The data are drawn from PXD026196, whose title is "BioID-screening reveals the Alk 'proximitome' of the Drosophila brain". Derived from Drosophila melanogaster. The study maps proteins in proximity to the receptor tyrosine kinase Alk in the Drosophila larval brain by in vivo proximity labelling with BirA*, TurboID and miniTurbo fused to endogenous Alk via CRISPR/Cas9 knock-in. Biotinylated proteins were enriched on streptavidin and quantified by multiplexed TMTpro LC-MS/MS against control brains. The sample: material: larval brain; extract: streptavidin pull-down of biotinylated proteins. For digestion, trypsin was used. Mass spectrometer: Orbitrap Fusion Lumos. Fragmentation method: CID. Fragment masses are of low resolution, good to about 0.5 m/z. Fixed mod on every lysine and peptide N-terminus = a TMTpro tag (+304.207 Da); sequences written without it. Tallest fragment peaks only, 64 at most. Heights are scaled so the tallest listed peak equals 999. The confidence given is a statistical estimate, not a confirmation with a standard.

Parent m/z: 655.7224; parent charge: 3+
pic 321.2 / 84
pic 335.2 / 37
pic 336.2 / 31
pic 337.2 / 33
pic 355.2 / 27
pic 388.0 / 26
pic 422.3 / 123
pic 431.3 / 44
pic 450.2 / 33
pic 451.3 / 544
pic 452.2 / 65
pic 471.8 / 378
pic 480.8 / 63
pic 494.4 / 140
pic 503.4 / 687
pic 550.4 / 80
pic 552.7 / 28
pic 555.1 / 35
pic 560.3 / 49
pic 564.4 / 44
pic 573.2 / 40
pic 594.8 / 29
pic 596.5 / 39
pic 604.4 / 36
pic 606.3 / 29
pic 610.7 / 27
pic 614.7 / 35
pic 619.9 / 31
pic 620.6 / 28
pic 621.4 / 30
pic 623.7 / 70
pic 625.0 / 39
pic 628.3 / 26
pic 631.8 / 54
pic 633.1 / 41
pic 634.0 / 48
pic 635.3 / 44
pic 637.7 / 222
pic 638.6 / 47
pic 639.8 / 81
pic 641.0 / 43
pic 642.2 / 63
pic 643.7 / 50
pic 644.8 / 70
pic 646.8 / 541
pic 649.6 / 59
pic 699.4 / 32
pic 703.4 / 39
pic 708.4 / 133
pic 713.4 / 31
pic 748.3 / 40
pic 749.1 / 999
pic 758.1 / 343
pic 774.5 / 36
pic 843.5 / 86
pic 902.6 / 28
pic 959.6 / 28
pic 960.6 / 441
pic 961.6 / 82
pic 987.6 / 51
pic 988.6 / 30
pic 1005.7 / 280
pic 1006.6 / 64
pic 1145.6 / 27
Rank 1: TSPLASVPQETVK, 0.99
Formula: C75[13C]14H151N17[15N]4O27
Theoretical neutral mass: 1964.1439 Da
Mass error: +0.7 ppm
Matched intensity: 64%
Bonds covered: 5 of 12
Taxon: Drosophila melanogaster
Precursor neutral mass: 1964.145 Da
Marked peaks: b6-H2O^2 at 422.3, y1 at 451.3, y1 iso1 at 452.2, b7-H2O^2 at 471.8, y6-H2O^2 at 494.4, y6^2 at 503.4, y2 at 550.4, y8^2 at 596.5, b4 at 703.4, b11^2 at 708.4, b12-H2O^2 at 749.1, b12^2 at 758.1, b5 at 774.5, b6-H2O at 843.5, b7 at 960.6, b7 iso1 at 961.6, y6 at 1005.7, y6 iso1 at 1006.6